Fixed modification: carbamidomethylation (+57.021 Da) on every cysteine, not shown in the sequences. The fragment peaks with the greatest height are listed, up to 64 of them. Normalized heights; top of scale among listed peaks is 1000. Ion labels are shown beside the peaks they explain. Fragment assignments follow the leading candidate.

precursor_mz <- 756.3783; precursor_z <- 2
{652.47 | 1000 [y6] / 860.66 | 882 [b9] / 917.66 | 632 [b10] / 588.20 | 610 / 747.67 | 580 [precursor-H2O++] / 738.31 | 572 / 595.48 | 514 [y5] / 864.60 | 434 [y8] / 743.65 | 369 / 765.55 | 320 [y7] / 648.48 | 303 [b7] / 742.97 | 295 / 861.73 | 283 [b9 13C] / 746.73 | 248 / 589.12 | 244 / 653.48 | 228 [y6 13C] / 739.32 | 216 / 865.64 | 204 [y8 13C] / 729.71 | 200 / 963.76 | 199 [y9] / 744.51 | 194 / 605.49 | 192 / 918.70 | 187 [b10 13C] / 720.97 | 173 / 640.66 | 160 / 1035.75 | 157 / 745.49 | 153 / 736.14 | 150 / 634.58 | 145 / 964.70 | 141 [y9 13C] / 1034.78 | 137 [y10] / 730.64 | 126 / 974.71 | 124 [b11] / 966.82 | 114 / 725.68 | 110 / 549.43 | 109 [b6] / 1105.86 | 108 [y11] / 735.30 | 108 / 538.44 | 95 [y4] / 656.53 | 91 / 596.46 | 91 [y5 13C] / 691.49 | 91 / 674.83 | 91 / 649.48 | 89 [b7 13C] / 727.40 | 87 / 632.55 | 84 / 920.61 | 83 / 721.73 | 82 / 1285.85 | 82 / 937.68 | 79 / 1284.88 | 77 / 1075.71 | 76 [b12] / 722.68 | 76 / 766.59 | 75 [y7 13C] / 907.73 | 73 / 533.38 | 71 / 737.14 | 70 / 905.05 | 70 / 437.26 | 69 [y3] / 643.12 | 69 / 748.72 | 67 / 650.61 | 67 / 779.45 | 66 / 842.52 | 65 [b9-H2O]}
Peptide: DGAYAAVVLGGTFDR
ID confidence: firm
Mods: none | Calculated mass: 1510.7416 Da | Cleavages seen: 9 of 14 | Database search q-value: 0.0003 | Measured neutral mass: 1510.742 Da | Residues whose order the peaks leave open: D1-Y4, F13-R15

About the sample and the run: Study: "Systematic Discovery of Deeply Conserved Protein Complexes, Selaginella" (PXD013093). Sample species: Selaginella moellendorffii. Recorded for this sample: run type: fraction series; material: green tissue; extract: native protein extract, size exclusion chromatography; fraction: SEC fraction 30. Protein digestion was performed with trypsin. The mass spectrometer was Orbitrap Fusion Lumos. Low-resolution MS/MS; allow 0.5 m/z on fragment masses.